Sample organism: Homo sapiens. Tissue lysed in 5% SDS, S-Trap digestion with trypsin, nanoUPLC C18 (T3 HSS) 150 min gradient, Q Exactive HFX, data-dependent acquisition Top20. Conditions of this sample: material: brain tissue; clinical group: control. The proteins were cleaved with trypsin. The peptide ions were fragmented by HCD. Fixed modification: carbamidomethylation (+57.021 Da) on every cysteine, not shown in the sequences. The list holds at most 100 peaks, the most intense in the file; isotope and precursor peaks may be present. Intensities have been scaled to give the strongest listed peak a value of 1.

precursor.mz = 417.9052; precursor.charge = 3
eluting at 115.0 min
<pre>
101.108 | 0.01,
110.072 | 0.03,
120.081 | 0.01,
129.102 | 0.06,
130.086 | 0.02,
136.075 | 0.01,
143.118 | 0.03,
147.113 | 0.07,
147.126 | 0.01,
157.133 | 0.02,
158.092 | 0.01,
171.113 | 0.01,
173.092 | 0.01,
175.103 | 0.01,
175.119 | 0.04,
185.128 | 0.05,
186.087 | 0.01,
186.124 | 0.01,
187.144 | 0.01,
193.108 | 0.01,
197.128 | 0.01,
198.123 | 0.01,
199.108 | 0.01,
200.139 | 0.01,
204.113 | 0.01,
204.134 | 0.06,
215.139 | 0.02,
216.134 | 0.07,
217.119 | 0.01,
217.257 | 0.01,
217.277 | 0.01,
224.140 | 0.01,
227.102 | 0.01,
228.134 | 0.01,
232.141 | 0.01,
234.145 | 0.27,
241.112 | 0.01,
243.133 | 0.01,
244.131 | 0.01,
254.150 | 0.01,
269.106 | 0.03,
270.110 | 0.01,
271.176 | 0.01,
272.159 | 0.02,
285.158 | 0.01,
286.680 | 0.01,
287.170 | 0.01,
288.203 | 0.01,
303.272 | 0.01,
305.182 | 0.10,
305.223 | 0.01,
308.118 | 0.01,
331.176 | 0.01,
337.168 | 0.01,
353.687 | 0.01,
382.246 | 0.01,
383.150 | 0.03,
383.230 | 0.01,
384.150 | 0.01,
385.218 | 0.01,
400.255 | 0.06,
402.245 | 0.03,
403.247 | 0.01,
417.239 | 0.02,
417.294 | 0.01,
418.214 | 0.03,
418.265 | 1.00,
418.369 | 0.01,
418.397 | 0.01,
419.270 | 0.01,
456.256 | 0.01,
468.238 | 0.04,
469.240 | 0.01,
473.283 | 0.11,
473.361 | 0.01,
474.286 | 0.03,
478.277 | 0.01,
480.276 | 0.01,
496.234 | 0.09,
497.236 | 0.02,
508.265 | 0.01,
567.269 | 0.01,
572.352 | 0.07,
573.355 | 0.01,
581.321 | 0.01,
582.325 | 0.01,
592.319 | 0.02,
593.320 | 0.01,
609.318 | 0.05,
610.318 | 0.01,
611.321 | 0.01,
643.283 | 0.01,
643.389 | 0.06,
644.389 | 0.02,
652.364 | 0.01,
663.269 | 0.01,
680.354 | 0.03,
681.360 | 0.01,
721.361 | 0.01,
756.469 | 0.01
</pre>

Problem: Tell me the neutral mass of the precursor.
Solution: 1250.694 Da, the result of (m/z minus 1.00728) times 3.

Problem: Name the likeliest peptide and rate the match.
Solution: HMGGILAVANIR, secure, 99%

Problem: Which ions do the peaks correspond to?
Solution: {"473.283": "y4", "496.234": "b5", "572.352": "y5", "643.389": "y6", "609.318": "b6", "468.238": "a5", "175.119": "y1", "680.354": "b7", "402.245": "y3", "383.150": "b4", "110.072": "imm H", "474.286": "y4 iso1", "269.106": "b2", "644.389": "y6 iso1", "497.236": "b5 iso1", "573.355": "y5 iso1", "610.318": "b6 iso1", "271.176": "y2-NH3", "581.321": "a6", "288.203": "y2", "681.360": "b7 iso1", "652.364": "a7", "158.092": "y1-NH3", "456.256": "y4-NH3", "403.247": "y3 iso1", "469.240": "a5 iso1", "385.218": "y3-NH3", "384.150": "b4 iso1", "286.680": "y5²⁺", "285.158": "VAN internal", "241.112": "a2", "582.325": "a6 iso1", "308.118": "b3-H2O", "228.134": "GGI internal", "270.110": "b2 iso1", "756.469": "y7", "611.321": "b6 iso2"}

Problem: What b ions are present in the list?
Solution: b2, b4, b5, b6 and b7.